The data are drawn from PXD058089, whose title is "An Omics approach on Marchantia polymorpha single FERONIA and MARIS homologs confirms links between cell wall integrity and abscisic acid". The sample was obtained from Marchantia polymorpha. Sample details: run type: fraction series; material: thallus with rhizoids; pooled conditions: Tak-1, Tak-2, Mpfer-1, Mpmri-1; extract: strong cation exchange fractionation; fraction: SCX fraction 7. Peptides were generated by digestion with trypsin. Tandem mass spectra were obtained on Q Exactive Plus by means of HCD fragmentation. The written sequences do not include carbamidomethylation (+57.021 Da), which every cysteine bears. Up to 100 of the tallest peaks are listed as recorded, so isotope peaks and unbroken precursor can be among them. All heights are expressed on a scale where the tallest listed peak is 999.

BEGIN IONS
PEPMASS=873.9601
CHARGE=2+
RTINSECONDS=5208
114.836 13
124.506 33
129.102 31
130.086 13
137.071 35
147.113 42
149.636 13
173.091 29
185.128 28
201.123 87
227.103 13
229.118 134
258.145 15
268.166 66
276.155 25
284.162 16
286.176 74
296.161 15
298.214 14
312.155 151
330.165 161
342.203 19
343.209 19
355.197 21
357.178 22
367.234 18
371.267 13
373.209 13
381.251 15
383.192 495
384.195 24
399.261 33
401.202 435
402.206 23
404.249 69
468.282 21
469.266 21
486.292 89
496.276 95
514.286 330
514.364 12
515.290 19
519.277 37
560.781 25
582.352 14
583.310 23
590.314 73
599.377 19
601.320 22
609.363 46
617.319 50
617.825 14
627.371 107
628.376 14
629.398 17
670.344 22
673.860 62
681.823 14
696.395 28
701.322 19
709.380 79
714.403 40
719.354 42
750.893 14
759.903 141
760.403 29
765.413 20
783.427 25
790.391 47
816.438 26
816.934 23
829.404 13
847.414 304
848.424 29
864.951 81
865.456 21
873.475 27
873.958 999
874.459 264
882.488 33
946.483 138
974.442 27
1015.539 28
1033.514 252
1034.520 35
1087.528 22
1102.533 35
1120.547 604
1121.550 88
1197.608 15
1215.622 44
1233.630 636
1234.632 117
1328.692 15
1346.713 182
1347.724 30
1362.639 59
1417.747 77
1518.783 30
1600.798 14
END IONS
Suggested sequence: DLTAILSSVGAEADKEK
ID confidence: 99%
Alternatives: none in contention
Modifications: none; Formula: C74H127N19O29; Precursor error: +0.5 ppm; Backbone bonds with an ion: 16 of 16; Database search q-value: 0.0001; Source protein: Uncharacterized protein (AXG93_1130s1180, A0A176VIV8)
Peak annotations: 129.102: y1-H2O, 130.086: y1-NH3, 147.113: y1, 173.091: int. TA, 185.128: int. AI, 201.123: a2, 229.118: b2, 258.145: y2-H2O, 268.166: int. LTA-H2O, 276.155: y2, 286.176: int. LTA, 298.214: int. AIL, 312.155: b3-H2O, 330.165: b3, 357.178: int. VGAE, 373.209: a4, 383.192: b4-H2O, 384.195: b4-H2O M+1, 399.261: int. LTAI, 401.202: b4, 402.206: b4 M+1, 404.249: y3, 486.292: a5, 496.276: b5-H2O, 514.286: b5, 515.290: b5 M+1, 519.277: y4, 560.781: y11++, 590.314: y5, 599.377: a6, 609.363: b6-H2O, 617.319: y12++, 617.825: y12++ M+1, 627.371: b6, 628.376: b6 M+1, 673.860: y13++, 696.395: b7-H2O, 709.380: y14++, 714.403: b7, 719.354: y6, 750.893: y15-H2O++, 759.903: y15++, 760.403: y15++ M+1, 783.427: b8-H2O, 790.391: y7, 816.438: y16++, 816.934: y16++ M+1, 829.404: y8-H2O, 847.414: y8, 848.424: y8 M+1, 864.951: precursor-H2O++, 865.456: precursor-H2O++ M+1, 873.958: precursor++, 874.459: precursor++ M+1, 882.488: b9-H2O, 946.483: y9, 1033.514: y10, 1034.520: y10 M+1, 1102.533: y11-H2O, 1120.547: y11, 1121.550: y11 M+1, 1215.622: y12-H2O, 1233.630: y12, 1234.632: y12 M+1, 1328.692: y13-H2O, 1346.713: y13, 1347.724: y13 M+1, 1417.747: y14, 1600.798: b16